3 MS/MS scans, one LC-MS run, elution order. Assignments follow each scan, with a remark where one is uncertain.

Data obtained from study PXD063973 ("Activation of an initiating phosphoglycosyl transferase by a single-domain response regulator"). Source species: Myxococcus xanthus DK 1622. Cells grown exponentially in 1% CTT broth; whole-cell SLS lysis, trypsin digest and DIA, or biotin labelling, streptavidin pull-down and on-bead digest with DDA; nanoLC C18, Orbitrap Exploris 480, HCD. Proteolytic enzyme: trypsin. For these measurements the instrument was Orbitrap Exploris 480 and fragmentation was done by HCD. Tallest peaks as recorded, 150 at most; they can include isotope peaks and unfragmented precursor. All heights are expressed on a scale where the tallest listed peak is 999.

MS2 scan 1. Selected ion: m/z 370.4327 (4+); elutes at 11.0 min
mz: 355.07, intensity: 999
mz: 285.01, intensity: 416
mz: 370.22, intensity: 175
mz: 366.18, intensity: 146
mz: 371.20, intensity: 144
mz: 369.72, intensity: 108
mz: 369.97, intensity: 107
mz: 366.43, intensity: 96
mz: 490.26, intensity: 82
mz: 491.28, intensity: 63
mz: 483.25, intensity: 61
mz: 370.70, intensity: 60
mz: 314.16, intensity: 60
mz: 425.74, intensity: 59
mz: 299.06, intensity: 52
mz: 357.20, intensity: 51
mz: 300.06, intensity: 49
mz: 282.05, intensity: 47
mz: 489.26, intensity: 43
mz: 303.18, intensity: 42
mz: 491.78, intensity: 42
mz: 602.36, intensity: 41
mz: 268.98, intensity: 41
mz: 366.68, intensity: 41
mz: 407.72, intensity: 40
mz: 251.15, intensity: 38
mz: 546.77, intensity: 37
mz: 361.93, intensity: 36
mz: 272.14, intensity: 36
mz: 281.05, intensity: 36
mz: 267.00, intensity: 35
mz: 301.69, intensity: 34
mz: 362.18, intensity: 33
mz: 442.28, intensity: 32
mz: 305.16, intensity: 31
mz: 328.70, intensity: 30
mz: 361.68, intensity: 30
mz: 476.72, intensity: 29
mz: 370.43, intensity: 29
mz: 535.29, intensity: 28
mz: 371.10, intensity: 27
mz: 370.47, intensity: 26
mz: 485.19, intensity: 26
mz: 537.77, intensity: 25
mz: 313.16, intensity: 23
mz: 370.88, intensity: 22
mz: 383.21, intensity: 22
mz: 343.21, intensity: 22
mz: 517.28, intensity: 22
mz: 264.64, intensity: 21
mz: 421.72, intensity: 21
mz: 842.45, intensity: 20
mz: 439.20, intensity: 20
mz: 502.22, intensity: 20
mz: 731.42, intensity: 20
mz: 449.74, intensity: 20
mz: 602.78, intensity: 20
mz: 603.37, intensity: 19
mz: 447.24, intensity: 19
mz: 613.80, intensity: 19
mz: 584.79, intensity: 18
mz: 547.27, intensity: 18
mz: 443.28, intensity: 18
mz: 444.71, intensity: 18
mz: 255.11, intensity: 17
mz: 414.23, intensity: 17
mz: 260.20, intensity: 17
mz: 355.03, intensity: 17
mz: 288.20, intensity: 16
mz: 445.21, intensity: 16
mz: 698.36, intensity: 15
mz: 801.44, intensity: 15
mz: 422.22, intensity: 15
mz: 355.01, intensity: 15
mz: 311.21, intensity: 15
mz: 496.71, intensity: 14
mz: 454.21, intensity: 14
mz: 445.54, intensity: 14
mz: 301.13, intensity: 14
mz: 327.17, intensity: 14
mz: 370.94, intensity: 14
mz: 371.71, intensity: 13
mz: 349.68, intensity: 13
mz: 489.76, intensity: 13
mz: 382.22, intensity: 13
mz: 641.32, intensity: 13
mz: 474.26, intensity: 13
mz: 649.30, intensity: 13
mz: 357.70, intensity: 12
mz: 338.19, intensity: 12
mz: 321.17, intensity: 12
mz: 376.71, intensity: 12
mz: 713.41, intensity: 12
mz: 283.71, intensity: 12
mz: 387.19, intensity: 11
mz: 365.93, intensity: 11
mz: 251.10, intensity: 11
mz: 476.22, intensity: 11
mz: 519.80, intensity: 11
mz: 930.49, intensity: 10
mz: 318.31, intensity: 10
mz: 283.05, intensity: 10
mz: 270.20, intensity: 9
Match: KEEDYTE(-18.01)ADRLK (very low, 30%); else KEEDYT(-18.01)EADRLK (very low, 10%)
The fragments leave the site open.
Labelled peaks under the best match:
260.20 → y2
301.69 → y5++
357.20 → y6++
357.70 → y6++ isotope
365.93 → precursor-H2O++++
366.18 → precursor-NH3++++
366.43 → precursor-NH3++++ isotope
366.68 → precursor-NH3++++ 2nd isotope
387.19 → b3
407.72 → y7++
485.19 → b4-NH3
489.26 → y8++
489.76 → y8++ isotope
502.22 → b4
537.77 → y9-H2O++
546.77 → y9++
547.27 → y9++ isotope
602.36 → y5
602.78 → y10-NH3++
603.37 → y5 isotope
713.41 → y6

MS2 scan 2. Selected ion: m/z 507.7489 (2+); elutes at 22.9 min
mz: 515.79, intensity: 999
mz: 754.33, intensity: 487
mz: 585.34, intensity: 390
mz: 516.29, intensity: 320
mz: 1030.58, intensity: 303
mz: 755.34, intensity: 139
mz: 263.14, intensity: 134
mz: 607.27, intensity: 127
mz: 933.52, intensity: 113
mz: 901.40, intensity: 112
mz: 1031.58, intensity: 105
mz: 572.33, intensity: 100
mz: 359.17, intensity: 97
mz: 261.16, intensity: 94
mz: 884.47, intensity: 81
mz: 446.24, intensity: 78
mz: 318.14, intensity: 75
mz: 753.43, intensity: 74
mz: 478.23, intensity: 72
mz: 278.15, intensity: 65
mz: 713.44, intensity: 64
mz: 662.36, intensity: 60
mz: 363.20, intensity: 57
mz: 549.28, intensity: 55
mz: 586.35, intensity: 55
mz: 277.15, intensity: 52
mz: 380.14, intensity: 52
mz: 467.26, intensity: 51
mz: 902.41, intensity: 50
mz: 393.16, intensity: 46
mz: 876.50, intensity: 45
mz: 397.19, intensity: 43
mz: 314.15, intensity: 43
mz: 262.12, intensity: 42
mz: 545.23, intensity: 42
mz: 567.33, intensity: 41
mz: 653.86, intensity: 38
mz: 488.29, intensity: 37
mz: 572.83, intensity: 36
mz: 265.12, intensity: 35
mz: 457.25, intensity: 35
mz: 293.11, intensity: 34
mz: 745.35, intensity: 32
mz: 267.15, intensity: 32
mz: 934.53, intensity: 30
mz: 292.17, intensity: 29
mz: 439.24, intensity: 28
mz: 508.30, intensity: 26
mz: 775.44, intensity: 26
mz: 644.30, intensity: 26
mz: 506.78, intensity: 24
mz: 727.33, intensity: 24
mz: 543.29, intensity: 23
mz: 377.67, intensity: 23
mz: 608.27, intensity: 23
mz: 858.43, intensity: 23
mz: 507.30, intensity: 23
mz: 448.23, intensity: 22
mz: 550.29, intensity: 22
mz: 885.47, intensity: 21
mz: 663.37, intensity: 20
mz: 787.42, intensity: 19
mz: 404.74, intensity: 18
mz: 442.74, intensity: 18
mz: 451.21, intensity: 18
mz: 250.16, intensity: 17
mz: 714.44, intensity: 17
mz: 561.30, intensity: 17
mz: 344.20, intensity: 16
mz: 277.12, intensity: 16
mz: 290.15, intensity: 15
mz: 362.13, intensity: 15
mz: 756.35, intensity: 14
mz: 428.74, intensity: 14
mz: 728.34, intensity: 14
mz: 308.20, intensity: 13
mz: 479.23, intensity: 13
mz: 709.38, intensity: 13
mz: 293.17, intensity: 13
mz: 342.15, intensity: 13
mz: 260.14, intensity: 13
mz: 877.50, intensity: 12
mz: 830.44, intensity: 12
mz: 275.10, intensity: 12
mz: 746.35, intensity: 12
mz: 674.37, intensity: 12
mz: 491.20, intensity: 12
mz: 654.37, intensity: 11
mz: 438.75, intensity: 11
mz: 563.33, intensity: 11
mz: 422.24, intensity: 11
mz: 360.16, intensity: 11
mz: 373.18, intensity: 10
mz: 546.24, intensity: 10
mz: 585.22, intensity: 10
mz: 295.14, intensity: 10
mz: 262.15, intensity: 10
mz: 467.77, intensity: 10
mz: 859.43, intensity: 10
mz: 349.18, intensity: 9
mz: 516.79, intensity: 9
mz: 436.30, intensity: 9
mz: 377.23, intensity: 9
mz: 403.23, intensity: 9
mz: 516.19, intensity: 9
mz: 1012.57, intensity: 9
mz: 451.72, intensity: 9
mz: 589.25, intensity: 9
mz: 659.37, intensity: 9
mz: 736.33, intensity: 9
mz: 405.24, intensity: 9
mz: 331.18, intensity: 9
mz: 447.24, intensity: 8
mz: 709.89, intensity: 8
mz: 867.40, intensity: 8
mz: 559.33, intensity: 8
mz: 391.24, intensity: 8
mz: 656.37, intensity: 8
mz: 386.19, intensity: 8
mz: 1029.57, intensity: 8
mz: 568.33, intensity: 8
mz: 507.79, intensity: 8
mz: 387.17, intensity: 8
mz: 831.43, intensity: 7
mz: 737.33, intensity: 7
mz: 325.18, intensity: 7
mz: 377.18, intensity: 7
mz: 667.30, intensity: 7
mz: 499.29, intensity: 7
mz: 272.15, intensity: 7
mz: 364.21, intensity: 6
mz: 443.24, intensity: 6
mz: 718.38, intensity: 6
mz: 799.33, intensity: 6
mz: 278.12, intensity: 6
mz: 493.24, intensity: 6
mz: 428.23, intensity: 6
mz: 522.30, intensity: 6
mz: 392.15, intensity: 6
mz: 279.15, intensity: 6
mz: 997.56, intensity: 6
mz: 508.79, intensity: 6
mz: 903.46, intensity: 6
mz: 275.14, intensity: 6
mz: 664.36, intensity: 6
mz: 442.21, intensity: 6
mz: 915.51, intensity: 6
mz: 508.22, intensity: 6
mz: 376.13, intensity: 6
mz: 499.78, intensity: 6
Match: LFFEDSTR (high, 99%)
Molecular formula: C46H67N11O15; Error: +1.4 ppm; Backbone bonds with an ion: 5 of 7
Labelled peaks:
261.16 → b2
363.20 → y3
377.67 → y6++
451.21 → y7++
478.23 → y4
479.23 → y4 isotope
589.25 → y5-H2O
607.27 → y5
608.27 → y5 isotope
736.33 → y6-H2O
737.33 → y6-H2O isotope
754.33 → y6
755.34 → y6 isotope
756.35 → y6 2nd isotope
901.40 → y7
902.41 → y7 isotope

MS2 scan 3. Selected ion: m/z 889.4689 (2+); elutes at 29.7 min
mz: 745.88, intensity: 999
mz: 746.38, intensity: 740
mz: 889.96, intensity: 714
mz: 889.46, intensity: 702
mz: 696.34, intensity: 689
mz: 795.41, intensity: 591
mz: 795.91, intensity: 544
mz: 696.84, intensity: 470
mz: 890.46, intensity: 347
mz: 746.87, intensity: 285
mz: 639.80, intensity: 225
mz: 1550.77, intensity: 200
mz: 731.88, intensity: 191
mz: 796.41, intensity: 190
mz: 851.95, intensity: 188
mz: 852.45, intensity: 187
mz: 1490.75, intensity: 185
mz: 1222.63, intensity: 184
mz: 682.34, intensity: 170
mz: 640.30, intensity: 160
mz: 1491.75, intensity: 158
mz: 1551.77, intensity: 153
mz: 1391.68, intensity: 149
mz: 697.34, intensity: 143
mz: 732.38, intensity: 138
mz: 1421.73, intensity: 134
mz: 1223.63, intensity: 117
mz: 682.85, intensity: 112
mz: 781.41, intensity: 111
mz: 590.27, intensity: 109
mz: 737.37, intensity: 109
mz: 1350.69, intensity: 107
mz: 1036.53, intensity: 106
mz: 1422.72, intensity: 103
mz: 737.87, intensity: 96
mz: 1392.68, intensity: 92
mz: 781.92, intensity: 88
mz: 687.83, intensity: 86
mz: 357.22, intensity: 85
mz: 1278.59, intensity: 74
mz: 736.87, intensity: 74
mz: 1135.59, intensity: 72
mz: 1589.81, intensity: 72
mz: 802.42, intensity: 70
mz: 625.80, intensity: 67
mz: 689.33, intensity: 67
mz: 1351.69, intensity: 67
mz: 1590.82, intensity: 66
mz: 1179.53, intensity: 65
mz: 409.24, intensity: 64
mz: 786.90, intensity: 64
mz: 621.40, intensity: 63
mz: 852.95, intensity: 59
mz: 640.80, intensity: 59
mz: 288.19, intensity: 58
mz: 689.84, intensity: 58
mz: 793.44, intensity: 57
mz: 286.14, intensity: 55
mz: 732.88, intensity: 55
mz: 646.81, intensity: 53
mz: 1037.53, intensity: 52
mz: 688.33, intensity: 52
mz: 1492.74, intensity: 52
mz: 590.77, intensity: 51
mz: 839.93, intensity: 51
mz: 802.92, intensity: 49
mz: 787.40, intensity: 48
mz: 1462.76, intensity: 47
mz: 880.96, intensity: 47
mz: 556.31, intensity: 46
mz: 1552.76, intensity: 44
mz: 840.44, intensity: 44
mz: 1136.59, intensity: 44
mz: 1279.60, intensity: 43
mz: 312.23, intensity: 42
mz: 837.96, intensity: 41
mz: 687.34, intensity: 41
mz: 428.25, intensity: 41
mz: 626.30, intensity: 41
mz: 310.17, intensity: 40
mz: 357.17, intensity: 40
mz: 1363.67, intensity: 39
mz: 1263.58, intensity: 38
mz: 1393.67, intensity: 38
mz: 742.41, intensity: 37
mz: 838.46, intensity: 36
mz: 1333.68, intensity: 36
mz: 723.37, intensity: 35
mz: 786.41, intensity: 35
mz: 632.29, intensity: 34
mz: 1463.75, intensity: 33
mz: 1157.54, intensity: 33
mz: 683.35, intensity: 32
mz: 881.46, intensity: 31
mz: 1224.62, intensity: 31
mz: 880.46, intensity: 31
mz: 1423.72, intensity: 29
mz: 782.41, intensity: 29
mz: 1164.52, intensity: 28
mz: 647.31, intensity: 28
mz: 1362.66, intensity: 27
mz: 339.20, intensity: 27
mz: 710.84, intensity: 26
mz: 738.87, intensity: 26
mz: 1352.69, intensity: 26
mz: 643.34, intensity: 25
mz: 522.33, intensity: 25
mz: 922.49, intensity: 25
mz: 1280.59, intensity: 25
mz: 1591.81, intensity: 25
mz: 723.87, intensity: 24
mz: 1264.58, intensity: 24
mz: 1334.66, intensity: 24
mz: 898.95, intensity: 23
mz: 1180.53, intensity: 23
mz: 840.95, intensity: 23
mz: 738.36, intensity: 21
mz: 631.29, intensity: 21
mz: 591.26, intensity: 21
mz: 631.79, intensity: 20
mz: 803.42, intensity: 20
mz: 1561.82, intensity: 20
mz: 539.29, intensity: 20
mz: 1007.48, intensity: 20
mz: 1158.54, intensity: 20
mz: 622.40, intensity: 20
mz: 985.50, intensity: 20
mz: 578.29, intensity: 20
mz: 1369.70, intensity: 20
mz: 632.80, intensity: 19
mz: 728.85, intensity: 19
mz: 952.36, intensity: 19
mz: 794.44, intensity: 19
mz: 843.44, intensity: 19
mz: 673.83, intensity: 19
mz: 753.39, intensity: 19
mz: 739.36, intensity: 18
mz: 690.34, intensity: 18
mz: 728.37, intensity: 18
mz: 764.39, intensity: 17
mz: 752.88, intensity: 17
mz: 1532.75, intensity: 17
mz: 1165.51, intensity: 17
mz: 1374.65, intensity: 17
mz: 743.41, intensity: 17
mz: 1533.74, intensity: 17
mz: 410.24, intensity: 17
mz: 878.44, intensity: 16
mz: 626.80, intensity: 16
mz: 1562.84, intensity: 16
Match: VKEAQSVNEGDVLVVLG + a sodium ion in place of a proton (+21.982 Da) (site open) (fairly high, 90%)
Labelled peaks:
288.19 → y3
312.23 → int(VLV)
339.20 → b3-H2O
428.25 → b4
556.31 → b5
590.27 → b11++
590.77 → b11++ isotope
631.29 → b12-NH3++
631.79 → b12-NH3++ isotope
639.80 → b12++
640.30 → b12++ isotope
643.34 → b6
687.34 → b13-H2O++
687.83 → b13-NH3++
688.33 → b13-NH3++ isotope
696.34 → b13++
696.84 → b13++ isotope
697.34 → b13++ 2nd isotope
736.87 → b14-H2O++
737.37 → b14-NH3++
737.87 → b14-NH3++ isotope
738.36 → b14-NH3++ 2nd isotope
742.41 → b7
743.41 → b7 isotope
745.88 → b14++
746.38 → b14++ isotope
746.87 → b14++ 2nd isotope
786.41 → b15-H2O++
786.90 → b15-NH3++
787.40 → b15-NH3++ isotope
795.41 → b15++
795.91 → b15++ isotope
796.41 → b15++ 2nd isotope
839.93 → y16++
840.44 → y16++ isotope
840.95 → y16++ 2nd isotope
843.44 → b16-NH3++
851.95 → b16++
852.45 → b16++ isotope
852.95 → b16++ 2nd isotope
880.46 → precursor-H2O++
880.96 → precursor-NH3++
881.46 → precursor-NH3++ isotope
922.49 → y9
1007.48 → b9
1036.53 → y10
1037.53 → y10 isotope
1135.59 → y11
1136.59 → y11 isotope
1179.53 → b11
1180.53 → b11 isotope
1222.63 → y12
1223.63 → y12 isotope
1224.62 → y12 2nd isotope
1278.59 → b12
1279.60 → b12 isotope
1280.59 → b12 2nd isotope
1350.69 → y13
1351.69 → y13 isotope
1352.69 → y13 2nd isotope
1374.65 → b13-NH3
1391.68 → b13
1392.68 → b13 isotope
1393.67 → b13 2nd isotope
1421.73 → y14
1422.72 → y14 isotope
1423.72 → y14 2nd isotope
1462.76 → a14
1463.75 → a14 isotope
1490.75 → b14
1491.75 → b14 isotope
1492.74 → b14 2nd isotope
1532.75 → y15-H2O
1533.74 → y15-H2O isotope
1550.77 → y15
1551.77 → y15 isotope
1552.76 → y15 2nd isotope
1561.82 → a15
1562.84 → a15 isotope
1589.81 → b15
1590.82 → b15 isotope